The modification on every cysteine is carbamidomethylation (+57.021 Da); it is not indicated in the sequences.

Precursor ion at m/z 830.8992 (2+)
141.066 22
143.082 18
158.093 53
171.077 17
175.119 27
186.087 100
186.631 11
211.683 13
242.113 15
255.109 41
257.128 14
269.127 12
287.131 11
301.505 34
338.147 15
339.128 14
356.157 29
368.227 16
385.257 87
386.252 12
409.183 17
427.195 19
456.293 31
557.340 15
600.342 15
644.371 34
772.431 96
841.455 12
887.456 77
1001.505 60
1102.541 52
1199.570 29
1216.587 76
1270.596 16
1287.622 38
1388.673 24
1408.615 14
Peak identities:
158.093	a2
175.119	y1
186.087	b2
255.109	b3-H2O
356.157	b4-H2O
368.227	y3-NH3
385.257	y3
427.195	b5-H2O
456.293	y4
557.340	y5
644.371	y6
772.431	y8
887.456	y9
1001.505	y10
1102.541	y11
1199.570	y12-NH3
1216.587	y12
1270.596	y13-NH3
1287.622	y13
1388.673	y14
Possible peptides:
#1 NASTANTNN[Deamidated]GASTAPLR (confidence 99%)
Molecular formula: C65H109N23O28 | Calculated monoisotopic mass: 1659.7812 Da | Cleavages seen: 13 of 16 | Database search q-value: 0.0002 | Protein: DNA-directed RNA polymerase subunit beta (rpoB, A0ABY6IC83) | Observed mass: 1659.784 Da | Order taken from the database: N1-A2, G10-A11, P15-L16

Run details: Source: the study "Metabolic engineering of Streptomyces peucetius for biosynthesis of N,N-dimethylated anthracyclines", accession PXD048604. The origin of the sample is Streptomyces peucetius subsp. caesius. enzyme=trypsin. The fragmentation method was HCD, and the measurements were made on Q Exactive HF.